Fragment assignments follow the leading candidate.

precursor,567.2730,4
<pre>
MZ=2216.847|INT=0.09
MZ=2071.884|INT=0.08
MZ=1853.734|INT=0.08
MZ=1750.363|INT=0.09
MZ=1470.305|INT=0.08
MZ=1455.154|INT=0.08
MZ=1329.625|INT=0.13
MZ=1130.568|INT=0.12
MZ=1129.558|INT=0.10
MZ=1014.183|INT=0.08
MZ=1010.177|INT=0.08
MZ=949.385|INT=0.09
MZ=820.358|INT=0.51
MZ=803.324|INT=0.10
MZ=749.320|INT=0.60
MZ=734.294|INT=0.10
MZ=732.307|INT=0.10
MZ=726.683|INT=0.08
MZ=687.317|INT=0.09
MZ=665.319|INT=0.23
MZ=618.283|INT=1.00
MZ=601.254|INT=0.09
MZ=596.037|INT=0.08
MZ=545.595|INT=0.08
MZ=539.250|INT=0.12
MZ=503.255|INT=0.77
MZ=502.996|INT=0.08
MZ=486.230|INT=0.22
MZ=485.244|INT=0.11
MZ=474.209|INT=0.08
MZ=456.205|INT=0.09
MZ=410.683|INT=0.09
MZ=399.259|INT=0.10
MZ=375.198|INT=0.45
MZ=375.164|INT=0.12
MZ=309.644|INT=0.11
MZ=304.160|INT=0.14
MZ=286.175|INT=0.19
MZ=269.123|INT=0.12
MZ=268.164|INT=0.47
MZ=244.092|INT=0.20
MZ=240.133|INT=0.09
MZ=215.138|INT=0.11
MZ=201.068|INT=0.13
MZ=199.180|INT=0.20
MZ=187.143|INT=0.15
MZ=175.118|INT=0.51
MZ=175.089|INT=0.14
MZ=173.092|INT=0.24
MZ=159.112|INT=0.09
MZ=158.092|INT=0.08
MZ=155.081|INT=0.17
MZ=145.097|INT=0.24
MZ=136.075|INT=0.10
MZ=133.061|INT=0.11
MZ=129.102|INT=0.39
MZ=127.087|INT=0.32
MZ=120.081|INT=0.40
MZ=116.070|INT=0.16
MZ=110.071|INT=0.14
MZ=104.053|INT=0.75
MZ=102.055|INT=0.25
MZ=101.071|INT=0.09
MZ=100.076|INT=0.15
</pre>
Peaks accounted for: [(175.118, "y1 +R"), (304.160, "y2 +E"), (375.198, "y3 +A"), (503.255, "y4 +Q"), (618.283, "y5 +D"), (309.644, "y5^2"), (749.320, "y6 +M"), (375.164, "y6^2"), (820.358, "y7 +A"), (410.683, "y7^2"), (173.092, "b2 +AT"), (286.175, "b3 +L"), (399.259, "b4 +L"), (158.092, "y1-NH3"), (485.244, "y4-H2O"), (486.230, "y4-NH3"), (601.254, "y5-NH3"), (803.324, "y7-NH3"), (155.081, "b2-H2O"), (268.164, "b3-H2O"), (1329.625, "b12-H2O"), (665.319, "b12-H2O^2"), (145.097, "a2"), (187.143, "internal-TL-CO"), (215.138, "internal-TL"), (244.092, "internal-DQ"), (101.071, "immonium Q"), (102.055, "immonium E"), (104.053, "immonium M")]
Peptide matches:
1. ATLLQSEKEEMSVAMDQAER | 99%
PTMs: none
Molecular formula: C92H156N26O36S2
Monoisotopic mass: 2265.0617 Da
Matched intensity: 65%
Neutral mass: 2265.063 Da

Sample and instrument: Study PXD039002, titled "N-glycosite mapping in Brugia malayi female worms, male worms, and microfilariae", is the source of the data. Species of origin: Brugia malayi. Conditions of this sample: material: whole worms; time: adult male; treatment: PNGase F deglycosylation in 18O water; extract: total tryptic peptides (no enrichment). Peptides were generated by digestion with trypsin. Instrument | Q Exactive.